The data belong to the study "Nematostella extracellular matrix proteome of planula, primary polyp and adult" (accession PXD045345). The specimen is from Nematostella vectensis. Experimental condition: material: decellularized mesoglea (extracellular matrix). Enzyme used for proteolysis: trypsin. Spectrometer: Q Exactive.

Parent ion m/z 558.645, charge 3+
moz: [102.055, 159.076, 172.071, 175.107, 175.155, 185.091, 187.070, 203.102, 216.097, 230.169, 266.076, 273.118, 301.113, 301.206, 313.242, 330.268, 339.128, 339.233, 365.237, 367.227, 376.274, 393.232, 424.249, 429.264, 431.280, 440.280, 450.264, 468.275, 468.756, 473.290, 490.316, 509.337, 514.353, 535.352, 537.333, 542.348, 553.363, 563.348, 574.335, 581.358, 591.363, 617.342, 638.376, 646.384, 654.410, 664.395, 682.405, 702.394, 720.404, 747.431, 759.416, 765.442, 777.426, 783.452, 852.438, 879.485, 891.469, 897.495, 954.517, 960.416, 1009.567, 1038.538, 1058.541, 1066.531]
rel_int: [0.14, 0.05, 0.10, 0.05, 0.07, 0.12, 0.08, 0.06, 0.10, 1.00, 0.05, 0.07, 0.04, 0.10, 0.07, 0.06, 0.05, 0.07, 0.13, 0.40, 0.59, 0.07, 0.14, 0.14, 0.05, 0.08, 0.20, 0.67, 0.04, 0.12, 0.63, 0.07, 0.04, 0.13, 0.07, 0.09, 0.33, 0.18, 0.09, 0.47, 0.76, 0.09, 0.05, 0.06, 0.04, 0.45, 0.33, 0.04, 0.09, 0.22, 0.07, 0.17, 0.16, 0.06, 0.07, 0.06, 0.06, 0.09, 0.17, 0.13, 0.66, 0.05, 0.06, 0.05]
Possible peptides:
* [TMT6plex]-HTLTTNGETNK[TMT6plex] | almost certain, 99%
Modifications: a TMT 6/10/11-plex tag on the N-terminus and a TMT 6/10/11-plex tag on K11; Formula: C65[13C]8H122N18[15N]2O24; Backbone bonds with an ion: 10 of 10; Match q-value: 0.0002; Protein's organism: Nematostella vectensis; Neutral mass: 1672.913 Da; Residues the ladder does not order: none
Explained peaks: immonium E = 102.055; int GE-CO = 159.076; int NG = 172.071; int TT-CO = 175.107; int TT-H2O = 185.091; int GE = 187.070; int TT = 203.102; int TN = 216.097; cleaved tag = 230.169; int TNG = 273.118; int NGE = 301.113; a1+ = 339.233; b1+ = 367.227; y1+ = 376.274; a2+ = 440.280; b2-H2O+ = 450.264; b2+ = 468.275; b7-H2O++ = 468.756; y2-NH3+ = 473.290; y2+ = 490.316; a3+ = 553.363; b3-H2O+ = 563.348; y3-NH3+ = 574.335; b3+ = 581.358; y3+ = 591.363; a4+ = 654.410; b4-H2O+ = 664.395; b4+ = 682.405; y4-H2O+ = 702.394; y4+ = 720.404; y5-H2O+ = 759.416; b5-H2O+ = 765.442; y5+ = 777.426; b5+ = 783.452; b6-H2O+ = 879.485; y6+ = 891.469; b6+ = 897.495; b7+ = 954.517; b8-NH3+ = 1066.531